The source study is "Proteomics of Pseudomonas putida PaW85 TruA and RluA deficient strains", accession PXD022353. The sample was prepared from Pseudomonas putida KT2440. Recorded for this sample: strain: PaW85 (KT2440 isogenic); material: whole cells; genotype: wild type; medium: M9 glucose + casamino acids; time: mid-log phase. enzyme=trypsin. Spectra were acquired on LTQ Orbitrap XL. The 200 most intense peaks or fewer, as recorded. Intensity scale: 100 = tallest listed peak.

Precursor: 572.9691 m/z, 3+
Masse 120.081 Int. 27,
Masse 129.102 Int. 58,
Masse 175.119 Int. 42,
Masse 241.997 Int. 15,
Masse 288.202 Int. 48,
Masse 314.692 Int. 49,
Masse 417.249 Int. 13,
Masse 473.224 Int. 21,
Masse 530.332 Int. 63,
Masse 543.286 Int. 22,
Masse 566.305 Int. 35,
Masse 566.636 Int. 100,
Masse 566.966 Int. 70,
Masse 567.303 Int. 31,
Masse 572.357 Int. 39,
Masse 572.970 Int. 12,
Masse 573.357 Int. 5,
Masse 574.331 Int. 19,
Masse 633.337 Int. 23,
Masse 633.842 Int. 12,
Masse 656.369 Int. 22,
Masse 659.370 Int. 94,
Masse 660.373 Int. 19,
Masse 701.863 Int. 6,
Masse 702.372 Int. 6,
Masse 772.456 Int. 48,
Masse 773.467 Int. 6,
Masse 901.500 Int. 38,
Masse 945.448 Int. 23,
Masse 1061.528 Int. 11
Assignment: RKEEIC[+57.0215]ELELELR (0.99)
Calculated monoisotopic mass: 1715.8876 Da
Precursor mass error: -1.3 ppm
Explained intensity: 49%
Backbone bonds with an ion: 9 of 12
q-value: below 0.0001
Observed mass: 1715.885 Da
Explained peaks: {"175.119": "y1+", "288.202": "y2+", "417.249": "y3+", "530.332": "y4+", "659.370": "y5+", "772.456": "y6+", "901.500": "y7+", "1061.528": "y8+", "543.286": "b4+", "656.369": "b5+", "945.448": "b7+", "473.224": "b7++", "572.970": "p+++", "660.373": "y5+ isotope"}